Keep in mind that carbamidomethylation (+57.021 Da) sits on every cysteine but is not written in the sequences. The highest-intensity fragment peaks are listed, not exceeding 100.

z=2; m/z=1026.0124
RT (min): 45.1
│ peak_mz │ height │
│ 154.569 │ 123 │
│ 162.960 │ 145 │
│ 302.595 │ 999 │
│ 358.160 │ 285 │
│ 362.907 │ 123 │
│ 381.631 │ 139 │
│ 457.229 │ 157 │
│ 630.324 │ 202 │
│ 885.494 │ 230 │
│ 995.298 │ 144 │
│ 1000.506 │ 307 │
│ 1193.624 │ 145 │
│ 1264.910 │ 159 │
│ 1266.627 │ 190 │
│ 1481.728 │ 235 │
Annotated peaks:
* 630.324 = y7
* 885.494 = y10
* 1000.506 = y11
* 1266.627 = y13
* 1481.728 = y15
* 358.160 = b3
* 457.229 = b4
Best match: IEDVISQEHDAALGNGGLGR
How sure: fairly confident
Mods: none
Molecular formula: C85H139N27O32
Theoretical neutral mass: 2050.0079 Da
Cleavages seen: 7 of 19
Taxon: Aspergillus brasiliensis
Measured neutral mass: 2050.010 Da

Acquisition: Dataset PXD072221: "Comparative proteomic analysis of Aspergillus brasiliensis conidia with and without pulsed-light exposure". The sample was taken from Aspergillus brasiliensis CBS 101740. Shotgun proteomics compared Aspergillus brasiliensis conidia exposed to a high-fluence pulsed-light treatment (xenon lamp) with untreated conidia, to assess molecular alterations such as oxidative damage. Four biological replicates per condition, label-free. The sample: strain: CBS 101740; material: conidia; treatment: untreated control; dose: 0 J/cm2. Enzyme: trypsin. Instrument used: Q Exactive HF.